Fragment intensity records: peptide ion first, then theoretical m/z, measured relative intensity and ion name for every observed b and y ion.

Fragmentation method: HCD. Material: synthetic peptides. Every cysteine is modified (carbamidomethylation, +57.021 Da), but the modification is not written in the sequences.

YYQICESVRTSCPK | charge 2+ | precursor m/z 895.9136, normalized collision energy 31
#1 147.1128|0.09 = y_1
#2 244.1656|0.75 = y_2
#3 327.1339|0.40 = b_2
#4 404.1962|0.16 = y_3
#5 455.1925|0.52 = b_3
#6 612.2790|0.06 = y_10++
#7 732.8503|0.74 = y_12++
#8 748.3770|0.23 = y_6
#9 814.3820|0.28 = y_13++
#10 934.4775|0.27 = y_8
#11 1063.5200|0.31 = y_9
#12 1223.5507|1.00 = y_10
#13 1336.6348|0.40 = y_11
#14 1387.6311|0.10 = b_11
#15 1464.6934|0.09 = y_12
#16 1547.6617|0.20 = b_12

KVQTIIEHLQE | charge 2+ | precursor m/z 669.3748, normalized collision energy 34
#1 148.0604|0.09 = y_1
#2 228.1707|0.19 = b_2
#3 276.1190|0.31 = y_2
#4 356.2292|0.14 = b_3
#5 389.2031|0.12 = y_3
#6 457.2769|0.09 = b_4
#7 475.2769|1.00 = b_8++
#8 526.2620|0.39 = y_4
#9 531.8190|0.22 = b_9++
#10 555.7931|0.01 = y_9++
#11 570.3610|0.13 = b_5
#12 595.8482|0.22 = b_10++
#13 655.3046|0.18 = y_5
#14 683.4450|0.11 = b_6
#15 768.3887|0.19 = y_6
#16 812.4876|0.37 = b_7
#17 881.4727|0.10 = y_7
#18 949.5466|0.26 = b_8
#19 982.5204|0.16 = y_8
#20 1062.6306|0.17 = b_9
#21 1110.5790|0.11 = y_9
#22 1209.6473|0.09 = y_10

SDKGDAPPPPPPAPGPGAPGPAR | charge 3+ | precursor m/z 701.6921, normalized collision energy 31
#1 175.1190|0.04 = y_1
#2 249.1452|0.02 = y_5++
#3 336.1534|0.99 = b_7++
#4 343.2088|0.01 = y_3
#5 361.7008|0.46 = y_8++
#6 384.6798|1.00 = b_8++
#7 390.2116|0.07 = y_9++
#8 400.2303|0.04 = y_4
#9 433.2061|0.70 = b_9++
#10 438.7379|0.78 = y_10++
#11 474.2565|0.02 = y_11++
#12 481.7325|0.34 = b_10++
#13 497.2831|0.56 = y_5
#14 503.2096|0.03 = b_5
#15 522.7829|0.05 = y_12++
#16 530.2589|0.17 = b_11++
#17 568.3202|0.06 = y_6
#18 571.3093|0.58 = y_13++
#19 574.2467|0.46 = b_6
#20 578.7853|0.07 = b_12++
#21 614.3038|0.04 = b_13++
#22 619.8356|0.40 = y_14++
#23 625.3416|0.11 = y_7
#24 668.3621|0.36 = y_15++
#25 671.2995|0.40 = b_7
#26 691.3409|0.02 = b_15++
#27 716.8884|0.12 = y_16++
#28 722.3944|0.29 = y_8
#29 765.4148|0.08 = y_17++
#30 768.3522|0.13 = b_8
#31 779.4158|0.29 = y_9
#32 865.4050|0.14 = b_9
#33 876.4686|0.99 = y_10
#34 929.4601|0.01 = b_21++
#35 947.5057|0.17 = y_11
#36 962.4578|0.09 = b_10
#37 1044.5585|0.75 = y_12
#38 1059.5105|0.02 = b_11
#39 1141.6113|0.78 = y_13
#40 1227.6005|0.30 = b_13
#41 1238.6641|0.29 = y_14
#42 1335.7168|0.06 = y_15
#43 1381.6747|0.03 = b_15

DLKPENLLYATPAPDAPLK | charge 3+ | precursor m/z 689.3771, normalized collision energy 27
#1 147.1128|0.03 = y_1
#2 229.1183|0.03 = b_2
#3 320.6869|0.03 = y_6++
#4 357.2496|0.09 = y_3
#5 404.7318|0.24 = y_8++
#6 405.7214|0.08 = b_7++
#7 428.2867|0.11 = y_4
#8 455.2556|0.08 = y_9++
#9 462.2635|0.11 = b_8++
#10 543.7951|0.13 = b_9++
#11 579.3137|0.04 = b_10++
#12 629.8375|0.06 = b_11++
#13 640.3665|0.28 = y_6
#14 697.3515|0.11 = b_6
#15 711.4036|0.07 = y_7
#16 808.4564|1.00 = y_8
#17 810.4356|0.32 = b_7
#18 909.5040|0.16 = y_9
#19 923.5197|0.34 = b_8
#20 980.5411|0.14 = y_10
#21 1086.5830|0.08 = b_9
#22 1143.6045|0.10 = y_11
#23 1157.6201|0.08 = b_10
#24 1258.6677|0.04 = b_11

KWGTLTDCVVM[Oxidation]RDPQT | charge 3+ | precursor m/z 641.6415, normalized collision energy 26
#1 120.0655|0.35 = y_1
#2 248.1241|0.04 = y_2
#3 308.6561|0.01 = y_5++
#4 315.1815|0.04 = b_2
#5 344.1949|0.03 = b_6++
#6 345.1768|0.24 = y_3
#7 382.1738|0.01 = y_6++
#8 401.7083|0.05 = b_7++
#9 431.7080|0.11 = y_7++
#10 460.2038|0.03 = y_4
#11 473.2507|0.04 = b_4
#12 481.2422|0.02 = y_8++
#13 481.7237|0.14 = b_8++
#14 531.2579|0.09 = b_9++
#15 561.2575|0.02 = y_9++
#16 580.7921|0.04 = b_10++
#17 586.3348|0.10 = b_5
#18 616.3049|0.17 = y_5
#19 654.3098|0.02 = b_11++
#20 687.3824|0.08 = b_6
#21 725.8369|0.02 = y_12++
#22 732.3604|0.13 = b_12++
#23 763.3403|0.33 = y_6
#24 789.8738|1.00 = b_13++
#25 802.4094|0.19 = b_7
#26 838.4001|0.17 = b_14++
#27 862.4088|0.34 = y_7
#28 902.4294|0.49 = b_15++
#29 961.4772|0.04 = y_8
#30 962.4400|0.26 = b_8
#31 1061.5084|0.24 = b_9
#32 1121.5078|0.01 = y_9
#33 1160.5769|0.02 = b_10